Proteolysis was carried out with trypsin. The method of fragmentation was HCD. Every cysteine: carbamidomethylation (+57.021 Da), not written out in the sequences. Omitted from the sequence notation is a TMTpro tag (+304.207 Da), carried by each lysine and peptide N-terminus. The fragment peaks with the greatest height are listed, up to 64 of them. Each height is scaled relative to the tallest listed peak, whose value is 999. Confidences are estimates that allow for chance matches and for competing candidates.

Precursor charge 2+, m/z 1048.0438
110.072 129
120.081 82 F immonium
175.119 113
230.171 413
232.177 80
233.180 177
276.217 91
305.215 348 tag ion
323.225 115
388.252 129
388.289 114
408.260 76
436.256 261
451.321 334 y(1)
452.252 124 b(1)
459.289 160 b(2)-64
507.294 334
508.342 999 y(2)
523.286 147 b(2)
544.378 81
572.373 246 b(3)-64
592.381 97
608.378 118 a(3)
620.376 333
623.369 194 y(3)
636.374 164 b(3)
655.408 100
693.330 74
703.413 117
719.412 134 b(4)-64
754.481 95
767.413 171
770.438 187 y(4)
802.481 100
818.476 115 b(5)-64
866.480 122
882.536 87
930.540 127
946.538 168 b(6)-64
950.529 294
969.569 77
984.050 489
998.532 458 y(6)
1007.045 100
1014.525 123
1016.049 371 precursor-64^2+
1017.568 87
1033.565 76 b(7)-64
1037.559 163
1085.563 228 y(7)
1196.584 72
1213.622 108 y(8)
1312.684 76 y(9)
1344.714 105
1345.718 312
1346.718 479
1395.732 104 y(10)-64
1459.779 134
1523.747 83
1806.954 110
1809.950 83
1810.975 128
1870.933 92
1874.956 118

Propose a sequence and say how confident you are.
M[Oxidation]AIM[Oxidation]VQSPMFDGK
Confidence: 0.85
Close rivals: none of these (0.15)

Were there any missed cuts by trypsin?
No missed cleavages.

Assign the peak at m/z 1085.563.
That's y(7) at m/z 1085.563, in other words the last 7 residues (SPMFDGK), charge 1+.

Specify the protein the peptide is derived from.
Poly [ADP-ribose] polymerase 1 (PARP1, P09874, Homo sapiens), residues 35 to 47.